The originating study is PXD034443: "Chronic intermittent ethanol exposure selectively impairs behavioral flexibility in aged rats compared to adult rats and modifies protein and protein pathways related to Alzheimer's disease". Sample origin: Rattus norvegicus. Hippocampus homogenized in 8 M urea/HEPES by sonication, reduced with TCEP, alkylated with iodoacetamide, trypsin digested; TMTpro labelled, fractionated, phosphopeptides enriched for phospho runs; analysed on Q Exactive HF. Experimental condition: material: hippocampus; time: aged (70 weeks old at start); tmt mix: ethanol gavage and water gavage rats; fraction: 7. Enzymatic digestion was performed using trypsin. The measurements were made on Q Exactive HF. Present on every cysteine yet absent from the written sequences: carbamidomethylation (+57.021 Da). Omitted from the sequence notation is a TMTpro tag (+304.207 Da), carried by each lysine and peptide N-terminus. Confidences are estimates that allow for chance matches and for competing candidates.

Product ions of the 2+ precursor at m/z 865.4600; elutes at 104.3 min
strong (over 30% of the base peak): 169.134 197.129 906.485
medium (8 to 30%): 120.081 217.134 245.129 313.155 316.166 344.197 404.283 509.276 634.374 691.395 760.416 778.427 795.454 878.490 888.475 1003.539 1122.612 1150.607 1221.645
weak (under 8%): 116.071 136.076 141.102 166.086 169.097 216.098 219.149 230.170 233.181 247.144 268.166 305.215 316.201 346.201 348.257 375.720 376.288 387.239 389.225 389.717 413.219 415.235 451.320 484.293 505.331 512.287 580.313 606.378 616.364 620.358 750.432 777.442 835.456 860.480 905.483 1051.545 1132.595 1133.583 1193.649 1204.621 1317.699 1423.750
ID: VTEGSQPFAPVFF
Conf.: confident, 99%
Molecular formula: C77[13C]7H121N15[15N]2O22 | Calculated mass: 1728.9048 Da | Precursor mass error: +0.4 ppm | Intensity explained: 91% | Backbone bonds with an ion: 11 of 12 | From protein: Microtubule-associated protein 2 (Map2, P15146) | Residues: 334-346 | Precursor neutral mass: 1728.905 Da | Termini: one end was not made by the enzyme | Order not shown by the fragments: P10-V11
Peak labels: immonium F 120.081, internal AP-CO 141.102, y1 166.086, internal AP 169.097, internal PV-CO 169.134, internal PV 197.129, internal SQ 216.098, internal PF-CO 217.134, internal VF-CO 219.149, internal PF 245.129, internal VF 247.144, internal APV 268.166, cleaved tag 305.215, y2 313.155, internal PFA 316.166, internal PVF 344.197, a1 376.288, b1 404.283, internal PFAP 413.219, internal FAPV 415.235, b2 505.331, y4 509.276, internal PFAPV 512.287, y5 580.313, a3 606.378, b3-H2O 616.364, b3 634.374, b4 691.395, a5 750.432, b5-H2O 760.416, b5 778.427, a6 878.490, b6-H2O 888.475, b6 906.485, b7 1003.539, a8 1122.612, b8-H2O 1132.595, b8-NH3 1133.583, b8 1150.607, a9 1193.649, b9-NH3 1204.621, b9 1221.645